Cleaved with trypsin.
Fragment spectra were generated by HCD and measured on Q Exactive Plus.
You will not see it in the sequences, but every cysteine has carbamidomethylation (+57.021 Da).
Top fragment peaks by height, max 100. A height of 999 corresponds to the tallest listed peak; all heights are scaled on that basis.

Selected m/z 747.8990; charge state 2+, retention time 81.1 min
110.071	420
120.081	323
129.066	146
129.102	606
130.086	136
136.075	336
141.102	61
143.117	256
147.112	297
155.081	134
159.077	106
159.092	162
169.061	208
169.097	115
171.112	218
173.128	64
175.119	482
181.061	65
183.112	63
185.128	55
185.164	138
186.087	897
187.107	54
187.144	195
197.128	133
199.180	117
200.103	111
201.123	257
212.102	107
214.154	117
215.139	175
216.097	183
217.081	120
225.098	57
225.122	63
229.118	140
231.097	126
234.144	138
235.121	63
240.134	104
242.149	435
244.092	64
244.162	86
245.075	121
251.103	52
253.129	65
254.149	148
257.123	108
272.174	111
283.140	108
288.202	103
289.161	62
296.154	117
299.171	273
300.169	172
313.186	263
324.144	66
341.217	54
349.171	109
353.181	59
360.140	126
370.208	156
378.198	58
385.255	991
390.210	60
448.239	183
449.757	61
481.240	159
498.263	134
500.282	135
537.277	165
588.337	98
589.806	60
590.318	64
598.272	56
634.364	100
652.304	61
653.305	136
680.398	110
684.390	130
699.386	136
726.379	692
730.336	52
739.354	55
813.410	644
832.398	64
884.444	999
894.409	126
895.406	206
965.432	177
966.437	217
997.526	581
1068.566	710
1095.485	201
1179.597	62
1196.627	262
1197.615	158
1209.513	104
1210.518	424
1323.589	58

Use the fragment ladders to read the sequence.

Precursor m/z = 747.8990, charge = 2+, neutral mass = 1493.783 Da.

y ions: C-terminus first, starting mass water plus a proton (19.018):
y1 175.119: +156.101 = R
y2 288.202: +113.083 = L/I
y3 385.255: +97.053 = P
y4 500.282: +115.027 = D
y6 726.379: +226.097 = perhaps E + P (order unknown)
y7 813.410: +87.031 = S
y8 884.444: +71.034 = A
y9 997.526: +113.082 = L/I
y10 1068.566: +71.040 = A
y11 1196.627: +128.061 = Q
From the end of the y ladder to the whole peptide (MH+): 298.16 = a gap, not read here

b series, read from the N-terminus, beginning at a proton (1.007):
b2 186.087: +185.080 = perhaps A + N, or G + Q (order unknown)
b3 299.171: +113.084 = L/I
b5 498.263: +199.092 = perhaps A + Q (order unknown)

That gives (185.080 Da)LQALAS(226.097 Da)DPLR; these steps do not settle the rest. L = Leu or Ile.

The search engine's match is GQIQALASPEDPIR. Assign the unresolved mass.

185.080: GQ, 185.080 by calculation
226.097: PE, 226.095 by calculation
Its calculated mass is 1493.784 Da, and the precursor gives 1493.783.

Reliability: 0.99
Fragment ions: y8 at 884.444, y3 at 385.255, b2 at 186.087, y10 at 1068.566, y6 at 726.379, y7 at 813.410, y9 at 997.526, y1 at 175.119, b3 at 299.171, IQA internal at 313.186, y11 at 1196.627, b2-NH3 at 169.061, b5-NH3 at 481.240, QIQ internal at 370.208, y4 at 500.282, b5 at 498.263, y2 at 288.202, y11-NH3 at 1179.597, y11-H2O 2+ at 589.806